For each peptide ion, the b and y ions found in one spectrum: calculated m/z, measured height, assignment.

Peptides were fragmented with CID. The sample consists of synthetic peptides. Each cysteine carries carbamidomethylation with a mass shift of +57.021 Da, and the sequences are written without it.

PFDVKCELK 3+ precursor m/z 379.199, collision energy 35
ion 388.720: 999 = y6^2+
ion 360.155: 979 = b3
ion 389.239: 490 = y3
ion 549.270: 270 = y4
ion 260.197: 260 = y2
ion 438.700: 240 = b7^2+
ion 519.768: 220 = y8^2+
ion 446.234: 140 = y7^2+
ion 459.224: 70 = b4
ion 495.242: 70 = b8^2+
ion 275.139: 60 = y4^2+
ion 339.186: 60 = y5^2+
ion 245.128: 50 = b2
ion 130.602: 40 = y2^2+
ion 147.113: 40 = y1
ion 677.365: 30 = y5
ion 294.163: 20 = b5^2+
ion 587.319: 20 = b5
ion 195.123: 10 = y3^2+

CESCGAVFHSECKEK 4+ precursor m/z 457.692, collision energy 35
ion 582.279: 999 = y9^2+
ion 532.745: 579 = y8^2+
ion 594.165: 260 = b5
ion 646.309: 240 = y11^2+
ion 388.522: 210 = y9^3+
ion 617.798: 190 = y10^2+
ion 513.562: 140 = y13^3+
ion 665.202: 130 = b6
ion 431.208: 80 = y11^3+
ion 282.644: 70 = y4^2+
ion 355.499: 60 = y8^3+
ion 412.201: 60 = y10^3+
ion 632.740: 50 = b11^2+
ion 290.081: 40 = b2
ion 484.552: 40 = y12^3+
ion 561.218: 40 = b14^3+
ion 377.113: 30 = b3
ion 780.356: 30 = y6
ion 390.681: 20 = y6^2+
ion 524.702: 20 = b9^2+
ion 537.143: 20 = b4
ion 564.281: 20 = y4
ion 568.218: 10 = b10^2+

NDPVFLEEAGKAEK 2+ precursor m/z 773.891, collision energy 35
ion 659.356: 999 = y12^2+
ion 1121.584: 120 = y10
ion 974.515: 100 = y9
ion 861.431: 90 = y8
ion 732.389: 60 = y7
ion 686.351: 50 = b6
ion 716.870: 50 = y13^2+
ion 573.267: 40 = b5
ion 603.346: 40 = y6
ion 532.309: 30 = y5
ion 1317.705: 30 = y12
ion 1400.669: 30 = b13
ion 327.130: 20 = b3
ion 347.193: 20 = y3
ion 561.295: 20 = y10^2+
ion 815.393: 20 = b7
ion 944.436: 20 = b8
ion 1015.473: 20 = b9
ion 426.198: 10 = b4
ion 1072.495: 10 = b10
ion 1200.589: 10 = b11
ion 1271.627: 10 = b12

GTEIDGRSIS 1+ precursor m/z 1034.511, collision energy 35
ion 519.289: 999 = y5
ion 929.469: 300 = b9
ion 729.353: 220 = b7
ion 747.400: 220 = y7
ion 816.385: 150 = b8
ion 876.442: 40 = y8
ion 634.315: 30 = y6
ion 462.267: 20 = y4

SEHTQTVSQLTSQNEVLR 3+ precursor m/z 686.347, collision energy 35
ion 845.448: 999 = y7
ion 946.495: 870 = y8
ion 556.273: 741 = b10^2+
ion 630.357: 709 = y5
ion 885.419: 677 = b16^2+
ion 941.961: 644 = b17^2+
ion 606.796: 612 = b11^2+
ion 473.751: 419 = y8^2+
ion 637.839: 419 = y11^2+
ion 835.884: 387 = b15^2+
ion 288.203: 354 = y2
ion 758.416: 354 = y6
ion 387.271: 322 = y3
ion 594.323: 322 = y10^2+
ion 714.342: 322 = b13^2+
ion 783.363: 322 = b7
ion 998.454: 290 = b9
ion 516.314: 258 = y4
ion 650.312: 258 = b12^2+
ion 771.363: 226 = b14^2+
ion 1111.538: 226 = b10
ion 423.227: 193 = y7^2+
ion 499.731: 193 = b9^2+
ion 530.293: 193 = y9^2+
ion 870.395: 129 = b8
ion 1059.579: 129 = y9
ion 583.247: 97 = b5
ion 920.979: 97 = y16^2+
ion 852.450: 64 = y15^2+
ion 1212.585: 64 = b11
ion 354.141: 32 = b3
ion 455.188: 32 = b4
ion 737.897: 32 = y13^2+

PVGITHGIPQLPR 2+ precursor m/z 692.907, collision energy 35
ion 610.367: 999 = y5
ion 775.446: 589 = b8
ion 780.473: 500 = y7
ion 1018.579: 440 = y9
ion 594.846: 380 = y11^2+
ion 917.532: 370 = y8
ion 605.341: 210 = b6
ion 662.362: 140 = b7
ion 644.380: 110 = y12^2+
ion 1113.641: 100 = b11
ion 723.451: 90 = y6
ion 367.234: 70 = b4
ion 509.793: 70 = y9^2+
ion 605.851: 70 = b12^2+
ion 254.150: 60 = b3
ion 272.172: 60 = y2
ion 468.282: 60 = b5
ion 1188.685: 50 = y11
ion 459.269: 40 = y8^2+
ion 1000.557: 40 = b10
ion 566.335: 30 = y10^2+
ion 1210.694: 30 = b12
ion 385.256: 20 = y3
ion 500.782: 20 = b10^2+
ion 513.314: 20 = y4
ion 557.324: 20 = b11^2+
ion 872.499: 20 = b9
ion 362.229: 10 = y6^2+
ion 388.227: 10 = b8^2+

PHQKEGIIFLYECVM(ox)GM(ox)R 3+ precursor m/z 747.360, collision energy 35
ion 931.452: 999 = b15^2+
ion 728.385: 859 = b12^2+
ion 582.332: 769 = b10^2+
ion 857.935: 729 = b14^2+
ion 1077.416: 709 = y8
ion 526.211: 669 = y4
ion 663.864: 669 = b11^2+
ion 785.310: 599 = y6
ion 914.353: 470 = y7
ion 725.830: 440 = y11^2+
ion 1033.481: 380 = b17^2+
ion 808.401: 340 = b13^2+
ion 379.176: 320 = y3
ion 625.280: 220 = y5
ion 669.288: 200 = y10^2+
ion 903.505: 200 = b8
ion 1050.573: 200 = b9
ion 539.212: 180 = y8^2+
ion 1003.481: 170 = y16^2+
ion 790.421: 150 = b7
ion 620.315: 140 = b5
ion 1190.500: 140 = y9
ion 452.256: 130 = b8^2+
ion 1163.657: 120 = b10
ion 595.754: 110 = y9^2+
ion 939.452: 110 = y15^2+
ion 1337.569: 100 = y10
ion 959.963: 80 = b16^2+
ion 235.119: 70 = b2
ion 322.154: 60 = y2
ion 393.159: 60 = y6^2+
ion 246.140: 50 = b4^2+
ion 363.178: 50 = b3
ion 457.680: 50 = y7^2+
ion 491.272: 50 = b4
ion 810.883: 40 = y13^2+
ion 1326.720: 40 = b11
ion 1455.763: 40 = b12
ion 782.372: 30 = y12^2+
ion 1072.010: 30 = y17^2+
ion 313.143: 20 = y5^2+
ion 395.714: 20 = b7^2+
ion 677.337: 20 = b6
ion 875.404: 20 = y14^2+